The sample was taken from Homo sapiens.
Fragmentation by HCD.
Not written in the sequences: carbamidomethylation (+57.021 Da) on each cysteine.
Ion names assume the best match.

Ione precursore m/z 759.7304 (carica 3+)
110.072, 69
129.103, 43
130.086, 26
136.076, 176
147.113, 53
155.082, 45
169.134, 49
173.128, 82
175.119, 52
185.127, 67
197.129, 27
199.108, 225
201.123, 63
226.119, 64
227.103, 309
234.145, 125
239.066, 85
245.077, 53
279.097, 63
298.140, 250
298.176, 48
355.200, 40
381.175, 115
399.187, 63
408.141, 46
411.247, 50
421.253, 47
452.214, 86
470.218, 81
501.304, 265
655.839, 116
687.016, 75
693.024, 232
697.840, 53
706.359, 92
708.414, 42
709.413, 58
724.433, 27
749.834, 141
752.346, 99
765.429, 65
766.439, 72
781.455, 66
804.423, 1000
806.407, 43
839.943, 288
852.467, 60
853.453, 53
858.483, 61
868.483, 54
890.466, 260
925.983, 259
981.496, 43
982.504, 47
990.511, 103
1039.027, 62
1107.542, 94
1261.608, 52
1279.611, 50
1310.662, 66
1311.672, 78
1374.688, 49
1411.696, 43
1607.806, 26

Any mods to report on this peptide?
No, none.

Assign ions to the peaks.
147.11: y1+, 234.15: y2+, 501.30: y5+, 1310.66: y13+, 655.84: y13++, 706.36: y14++, 804.42: y16++, 839.94: y17++, 890.47: y18++, 925.98: y19++, 990.51: y20++, 1039.03: y21++, 693.02: y21+++, 201.12: b2+, 298.18: b3+, 129.10: y1-H2O+, 130.09: y1-NH3+, 981.50: y20-H2O++, 173.13: a2+, 155.08: int PG, 169.13: int PV-CO, 197.13: int PV, 199.11: int TP, 227.10: int PE, 298.14: int PEA, 355.20: int PGLS, 399.19: int PEAT, 1311.67: y13+ M+1

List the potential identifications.
LSPEATAPVTPSRPEGGEPGLSK
Probability: 99%